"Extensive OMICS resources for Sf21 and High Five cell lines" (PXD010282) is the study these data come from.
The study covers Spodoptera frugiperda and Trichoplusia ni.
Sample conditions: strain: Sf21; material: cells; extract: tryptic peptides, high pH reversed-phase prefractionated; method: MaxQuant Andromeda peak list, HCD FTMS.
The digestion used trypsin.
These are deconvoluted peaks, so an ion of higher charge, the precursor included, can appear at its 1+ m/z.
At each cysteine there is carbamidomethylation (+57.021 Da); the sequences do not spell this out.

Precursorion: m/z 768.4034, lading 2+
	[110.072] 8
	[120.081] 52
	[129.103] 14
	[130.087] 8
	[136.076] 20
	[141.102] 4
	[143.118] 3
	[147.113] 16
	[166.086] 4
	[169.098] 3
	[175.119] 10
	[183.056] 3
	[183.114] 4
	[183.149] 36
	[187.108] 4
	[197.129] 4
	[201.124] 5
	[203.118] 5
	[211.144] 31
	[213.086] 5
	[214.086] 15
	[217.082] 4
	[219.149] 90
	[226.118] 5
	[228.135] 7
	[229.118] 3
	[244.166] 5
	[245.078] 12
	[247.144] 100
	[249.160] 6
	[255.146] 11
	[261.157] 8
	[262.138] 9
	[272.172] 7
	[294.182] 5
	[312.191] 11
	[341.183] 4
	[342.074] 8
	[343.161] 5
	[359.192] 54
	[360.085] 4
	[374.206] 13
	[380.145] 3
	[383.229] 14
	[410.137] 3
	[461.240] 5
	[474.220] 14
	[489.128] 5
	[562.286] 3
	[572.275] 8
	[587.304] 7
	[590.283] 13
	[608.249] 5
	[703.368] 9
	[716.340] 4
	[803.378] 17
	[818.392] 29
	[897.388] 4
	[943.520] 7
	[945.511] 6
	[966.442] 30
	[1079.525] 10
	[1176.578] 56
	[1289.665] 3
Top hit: VFIPLYSEIDPDK
Match probability: 99%
Not ruled out: n/a
PTMs: none | Elemental formula: C73H110N14O22 | Error: +0.2 ppm | Explained intensity: 72% | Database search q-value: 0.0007 | Precursor neutral mass: 1534.792 Da | Residues the ladder does not order: V1-F2
Interpreted peaks: y1 (147.113); y2 (262.138); y3 (359.192); y4 (474.220); y5 (587.304); y6 (716.340); y7 (803.378); y8 (966.442); y9 (1079.525); y10 (1176.578); y11 (1289.665); b2 (247.144); y1-H2O (129.103); y1-NH3 (130.087); y3-H2O (341.183); a2 (219.149); int(IP-CO) (183.149); int(ID-CO) (201.124); int(IP) (211.144); int(DP) (213.086); int(SE) (217.082); int(ID) (229.118); int(PLY) (374.206); int(YSE) (380.145); int(PLYS) (461.240); int(PLYSE) (590.283); int(PLYSEI) (703.368); imm F (120.081); imm Y (136.076)